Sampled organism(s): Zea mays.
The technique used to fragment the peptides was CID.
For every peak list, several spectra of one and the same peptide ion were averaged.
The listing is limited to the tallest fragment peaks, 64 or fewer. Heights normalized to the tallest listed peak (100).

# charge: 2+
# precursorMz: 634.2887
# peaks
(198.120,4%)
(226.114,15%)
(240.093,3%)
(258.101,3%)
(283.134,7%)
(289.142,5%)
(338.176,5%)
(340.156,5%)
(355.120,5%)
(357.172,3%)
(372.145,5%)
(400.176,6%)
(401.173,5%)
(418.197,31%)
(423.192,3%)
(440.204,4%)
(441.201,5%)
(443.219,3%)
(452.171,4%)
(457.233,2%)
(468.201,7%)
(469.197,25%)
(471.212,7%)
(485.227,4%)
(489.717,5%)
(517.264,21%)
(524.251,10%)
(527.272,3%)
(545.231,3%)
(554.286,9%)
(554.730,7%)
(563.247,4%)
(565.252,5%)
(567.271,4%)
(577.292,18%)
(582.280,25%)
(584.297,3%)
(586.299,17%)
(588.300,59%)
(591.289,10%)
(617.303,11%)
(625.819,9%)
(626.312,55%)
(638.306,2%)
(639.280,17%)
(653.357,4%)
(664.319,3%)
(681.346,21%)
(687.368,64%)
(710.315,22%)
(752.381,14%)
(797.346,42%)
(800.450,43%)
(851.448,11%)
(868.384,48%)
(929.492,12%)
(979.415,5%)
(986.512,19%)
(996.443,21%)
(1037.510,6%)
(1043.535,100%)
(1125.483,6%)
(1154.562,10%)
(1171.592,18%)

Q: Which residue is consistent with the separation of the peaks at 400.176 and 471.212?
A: The observed gap, 71.036, agrees with the residue mass of alanine (A), 71.037.

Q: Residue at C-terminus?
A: Arginine, written R.

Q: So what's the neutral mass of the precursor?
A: 1266.563 Da, which is the difference m/z − 1.00728 multiplied by 2.

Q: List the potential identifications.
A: AAEQASADWYR
Estimated confidence: 99%

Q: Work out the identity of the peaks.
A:
- 338.176: y2
- 400.176: b4
- 443.219: a5
- 471.212: b5
- 489.717: y8-H2O²⁺
- 524.251: y3
- 554.730: y9-NH3²⁺
- 563.247: y9²⁺
- 639.280: y4
- 710.315: y5
- 797.346: y6
- 868.384: y7
- 979.415: y8-NH3
- 996.443: y8
- 1125.483: y9

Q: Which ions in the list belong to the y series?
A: y2, y3, y4, y5, y6, y7, y8 and y9.

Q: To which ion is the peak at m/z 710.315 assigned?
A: Identity of m/z 710.315: y5 - the last 5 residues (ADWYR), charge 1+.

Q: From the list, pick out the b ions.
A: b4 and b5.